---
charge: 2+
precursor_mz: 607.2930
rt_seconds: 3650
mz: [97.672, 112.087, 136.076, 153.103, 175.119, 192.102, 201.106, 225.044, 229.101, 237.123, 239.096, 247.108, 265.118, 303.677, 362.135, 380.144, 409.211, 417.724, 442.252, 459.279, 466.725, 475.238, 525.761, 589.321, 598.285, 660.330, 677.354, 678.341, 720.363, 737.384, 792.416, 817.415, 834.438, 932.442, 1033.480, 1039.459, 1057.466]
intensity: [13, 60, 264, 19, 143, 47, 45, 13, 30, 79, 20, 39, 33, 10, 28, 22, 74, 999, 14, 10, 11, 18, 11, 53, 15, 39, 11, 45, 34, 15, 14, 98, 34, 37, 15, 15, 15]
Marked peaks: {"112.087": "Imm-R-NH3", "136.076": "Imm-Y", "175.119": "y1", "201.106": "internal PM-CO", "229.101": "internal PM", "237.123": "a2", "247.108": "b2-H2O", "265.118": "b2", "303.677": "y4++", "362.135": "b3-H2O", "380.144": "b3", "409.211": "y6-NH3++", "417.724": "y6++", "442.252": "y3-NH3", "459.279": "y3", "466.725": "y7-NH3++", "475.238": "y7++", "525.761": "y8++", "589.321": "y4-NH3", "598.285": "prec-H2O++", "660.330": "internal PMFQR", "720.363": "y5-NH3", "737.384": "y5", "817.415": "y6-NH3", "834.438": "y6", "932.442": "y7-NH3", "1033.480": "y8-NH3", "1039.459": "b8"}
Candidate: YTDPMFQRR
Est. probability: 99%
Modifications: none
Calculated mass: 1212.5710 Da
Precursor mass error: +0.4 ppm
Cleavages seen: 7 of 8
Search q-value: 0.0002
Protein's organism: Leishmania tarentolae
Observed mass: 1212.571 Da
Stretches of unproven order: Q7-R8

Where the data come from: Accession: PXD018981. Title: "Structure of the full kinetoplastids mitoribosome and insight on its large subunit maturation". Organisms in this study: Leishmania tarentolae and Trypanosoma cruzi cruzi. Cleavage enzyme: trypsin. Instrument used: Q Exactive.